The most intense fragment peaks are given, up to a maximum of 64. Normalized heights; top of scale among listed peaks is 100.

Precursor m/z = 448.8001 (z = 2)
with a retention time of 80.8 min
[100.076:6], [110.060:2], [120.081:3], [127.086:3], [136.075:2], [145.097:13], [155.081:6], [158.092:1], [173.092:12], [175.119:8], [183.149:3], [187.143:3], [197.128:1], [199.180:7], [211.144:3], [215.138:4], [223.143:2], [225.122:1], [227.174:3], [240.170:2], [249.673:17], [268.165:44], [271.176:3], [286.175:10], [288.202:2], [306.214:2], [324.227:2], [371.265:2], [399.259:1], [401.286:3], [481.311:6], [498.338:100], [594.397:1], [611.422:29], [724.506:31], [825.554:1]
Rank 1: ATLLPILR (confident, 99%)
Mass error: +0.2 ppm; Matched intensity: 94%; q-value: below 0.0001; Measured neutral mass: 895.586 Da
Marked peaks: y1 at 175.119; y2 at 288.202; y3 at 401.286; y4 at 498.338; y4²⁺ at 249.673; y5 at 611.422; y5²⁺ at 306.214; y6 at 724.506; y7 at 825.554; b2 at 173.092; b3 at 286.175; b4 at 399.259; y1-NH3 at 158.092; y2-NH3 at 271.176; y4-NH3 at 481.311; y5-NH3 at 594.397; b2-H2O at 155.081; b3-H2O at 268.165; a2 at 145.097; a4 at 371.265; LP-CO internal at 183.149; TL-CO internal at 187.143; TL-H2O internal at 197.128; LL-CO internal at 199.180; LP internal at 211.144; TL internal at 215.138; LL internal at 227.174; LLP internal at 324.227

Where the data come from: This one is from Marchantia polymorpha. Sample conditions: run type: fraction series; material: thallus with rhizoids; pooled conditions: Tak-1, Tak-2, Mpfer-1, Mpmri-1; extract: strong cation exchange fractionation; fraction: SCX fraction 8. Digestion: trypsin. Spectra were acquired by HCD fragmentation; the instrument was Q Exactive Plus.